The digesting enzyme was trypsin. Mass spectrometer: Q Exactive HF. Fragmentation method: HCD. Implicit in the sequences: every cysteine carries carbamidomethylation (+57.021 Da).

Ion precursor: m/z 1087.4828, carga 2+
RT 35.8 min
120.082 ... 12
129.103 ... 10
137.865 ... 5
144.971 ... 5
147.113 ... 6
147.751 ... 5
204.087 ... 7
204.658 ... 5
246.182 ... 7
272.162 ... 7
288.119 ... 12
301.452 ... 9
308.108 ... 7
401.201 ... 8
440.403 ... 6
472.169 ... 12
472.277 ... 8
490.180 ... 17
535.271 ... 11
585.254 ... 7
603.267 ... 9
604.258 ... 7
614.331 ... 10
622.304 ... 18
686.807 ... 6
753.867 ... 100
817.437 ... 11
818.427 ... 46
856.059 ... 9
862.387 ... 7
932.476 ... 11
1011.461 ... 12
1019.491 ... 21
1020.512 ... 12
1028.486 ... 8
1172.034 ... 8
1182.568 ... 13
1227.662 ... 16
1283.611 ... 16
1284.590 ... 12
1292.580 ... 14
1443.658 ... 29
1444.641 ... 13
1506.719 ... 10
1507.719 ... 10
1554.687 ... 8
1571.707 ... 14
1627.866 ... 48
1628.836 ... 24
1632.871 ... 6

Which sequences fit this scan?
SDTGELQCTYSNPVSSETAK
Confidence: 99%

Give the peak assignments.
129.103,y(1)-H2O
147.113,y(1)
288.119,internal TGE
401.201,internal TGEL
472.169,b(5)-H2O
490.180,b(5)
535.271,y(5)
585.254,b(6)-H2O
603.267,b(6)
622.304,y(6)
818.427,y(8)
932.476,y(9)
1019.491,y(10)
1182.568,y(11)
1283.611,y(12)
1443.658,y(13)
1554.687,y(14)-NH3
1571.707,y(14)

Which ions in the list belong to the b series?
b5 and b6.

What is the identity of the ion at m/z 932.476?
The ion y(9) accounts for m/z 932.476: the last 9 residues (NPVSSETAK), charge 1+.